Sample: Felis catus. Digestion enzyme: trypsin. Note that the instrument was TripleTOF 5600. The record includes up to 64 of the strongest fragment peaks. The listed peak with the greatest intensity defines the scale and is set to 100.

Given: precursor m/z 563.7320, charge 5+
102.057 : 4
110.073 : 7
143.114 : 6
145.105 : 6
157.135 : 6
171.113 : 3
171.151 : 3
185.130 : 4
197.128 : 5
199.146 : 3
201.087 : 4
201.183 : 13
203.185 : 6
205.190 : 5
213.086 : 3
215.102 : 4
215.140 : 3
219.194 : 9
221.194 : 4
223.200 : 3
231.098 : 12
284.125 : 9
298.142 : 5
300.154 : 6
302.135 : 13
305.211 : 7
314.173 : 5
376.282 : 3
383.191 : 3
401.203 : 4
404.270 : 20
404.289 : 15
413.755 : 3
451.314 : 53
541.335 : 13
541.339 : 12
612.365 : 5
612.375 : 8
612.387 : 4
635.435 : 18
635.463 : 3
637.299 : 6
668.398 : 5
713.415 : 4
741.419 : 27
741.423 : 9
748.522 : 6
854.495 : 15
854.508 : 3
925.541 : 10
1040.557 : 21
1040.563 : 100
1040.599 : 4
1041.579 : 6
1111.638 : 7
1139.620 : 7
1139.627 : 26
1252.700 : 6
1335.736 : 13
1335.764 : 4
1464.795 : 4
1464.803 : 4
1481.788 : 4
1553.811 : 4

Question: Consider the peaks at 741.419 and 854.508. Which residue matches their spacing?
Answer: The gap amounts to 113.089; the matching residue is leucine or isoleucine (L/I) at residue mass 113.084.

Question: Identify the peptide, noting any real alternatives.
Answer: [+304.2054]-VHAELADVLTEAVVDSILAIK[+304.2054]
Match confidence: 99%

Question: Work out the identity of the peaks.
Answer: immonium H at 110.073; int LA-CO at 157.135; int AV at 171.113; int VV-CO at 171.151; int LA at 185.130; int LT-H2O at 197.128; int VV at 199.146; int AE at 201.087; int TE-H2O at 213.086; int DV at 215.102; int LT at 215.140; int TE at 231.098; int TEA-H2O at 284.125; int LAD at 300.154; int TEA at 302.135; intact tag at 305.211; a1 at 376.282; int TEAV at 401.203; y1 at 451.314; b2 at 541.339; b3 at 612.375; y3 at 635.435; b4 at 741.419; y4 at 748.522; b5 at 854.508; b6 at 925.541; b7 at 1040.563; a8 at 1111.638; b8 at 1139.627; b9 at 1252.700; b10-H2O at 1335.764; b11-H2O at 1464.803

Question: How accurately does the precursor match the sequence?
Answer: Calculated m/z: 563.7346; error: -4.5 ppm.

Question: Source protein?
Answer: Chaperonin containing TCP1 subunit 6A (CCT6A, A0ABI7XM07), residues 160 to 180.

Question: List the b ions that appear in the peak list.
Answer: b2, b3, b4, b5, b6, b7, b8 and b9.